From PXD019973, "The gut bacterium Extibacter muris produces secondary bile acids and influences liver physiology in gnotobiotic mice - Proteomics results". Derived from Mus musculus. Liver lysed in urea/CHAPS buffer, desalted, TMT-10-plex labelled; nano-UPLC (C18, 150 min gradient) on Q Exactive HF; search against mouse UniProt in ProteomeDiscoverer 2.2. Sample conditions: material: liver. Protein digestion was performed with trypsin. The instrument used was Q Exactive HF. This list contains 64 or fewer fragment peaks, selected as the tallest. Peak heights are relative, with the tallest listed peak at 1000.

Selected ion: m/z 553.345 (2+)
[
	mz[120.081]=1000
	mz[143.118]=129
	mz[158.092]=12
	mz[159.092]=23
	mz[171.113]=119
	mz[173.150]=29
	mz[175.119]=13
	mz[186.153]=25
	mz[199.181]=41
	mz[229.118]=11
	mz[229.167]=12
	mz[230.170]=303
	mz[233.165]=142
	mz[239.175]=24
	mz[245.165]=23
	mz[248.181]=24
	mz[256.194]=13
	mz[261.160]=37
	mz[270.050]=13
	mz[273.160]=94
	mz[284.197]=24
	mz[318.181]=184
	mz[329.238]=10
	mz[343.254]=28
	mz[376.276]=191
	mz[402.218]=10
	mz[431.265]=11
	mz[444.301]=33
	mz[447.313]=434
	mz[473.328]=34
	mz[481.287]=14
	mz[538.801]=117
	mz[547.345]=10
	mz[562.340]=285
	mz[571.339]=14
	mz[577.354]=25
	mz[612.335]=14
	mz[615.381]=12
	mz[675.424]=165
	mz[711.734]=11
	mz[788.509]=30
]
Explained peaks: y1 at 376.28 | y2 at 447.31 | y3 at 562.34 | y4 at 675.42 | y5 at 788.51 | b2 at 171.11 | b3 at 318.18 | b4 at 431.27 | a2 at 143.12 | int(ID) at 229.12 | int(LF-CO) at 233.17 | int(LF) at 261.16 | imm(F) at 120.08 | intact tag at 230.17
Hits:
* GLFIIDAK(+229.16) - high, 99%
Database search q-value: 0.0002
Protein match: Peroxiredoxin-2 (Prdx2, Q61171)
Organism: Mus musculus
Neutral mass: 1104.675 Da
Residues whose order the peaks leave open: G1-L2